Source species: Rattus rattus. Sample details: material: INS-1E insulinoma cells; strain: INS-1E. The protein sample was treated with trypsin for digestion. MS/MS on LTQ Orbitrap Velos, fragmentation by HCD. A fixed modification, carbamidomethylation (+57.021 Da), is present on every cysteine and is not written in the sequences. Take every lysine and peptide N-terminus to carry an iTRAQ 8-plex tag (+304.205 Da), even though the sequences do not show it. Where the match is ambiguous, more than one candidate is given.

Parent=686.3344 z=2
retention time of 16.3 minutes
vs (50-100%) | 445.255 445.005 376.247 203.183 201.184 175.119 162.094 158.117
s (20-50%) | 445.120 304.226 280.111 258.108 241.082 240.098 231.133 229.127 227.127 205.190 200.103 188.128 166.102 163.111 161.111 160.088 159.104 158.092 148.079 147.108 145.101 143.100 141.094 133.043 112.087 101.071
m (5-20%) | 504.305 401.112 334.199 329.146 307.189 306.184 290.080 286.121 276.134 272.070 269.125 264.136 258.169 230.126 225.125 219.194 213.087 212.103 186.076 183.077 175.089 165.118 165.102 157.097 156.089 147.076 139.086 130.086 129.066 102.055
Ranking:
#1 AQECFQER - 0.90
PTMs: only the fixed ones; Molecular formula: C50[13C]7H90N17[15N]O19S; Theoretical neutral mass: 1370.6556 Da; Bonds covered: 3 of 7; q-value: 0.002; Protein: Disintegrin and metalloproteinase domain-containing protein 17 (Adam17, Q9Z1K9); Protein positions: 466-473; Order taken from the database: E3-E7
Fragment annotation:
* 175.12 = y1
* 376.25 = b1
* 158.09 = y1-NH3
* 133.04 = immonium C(cam)
* 101.07 = immonium Q
* 112.09 = immonium R-NH3
* 504.31 = b2
* 102.06 = immonium E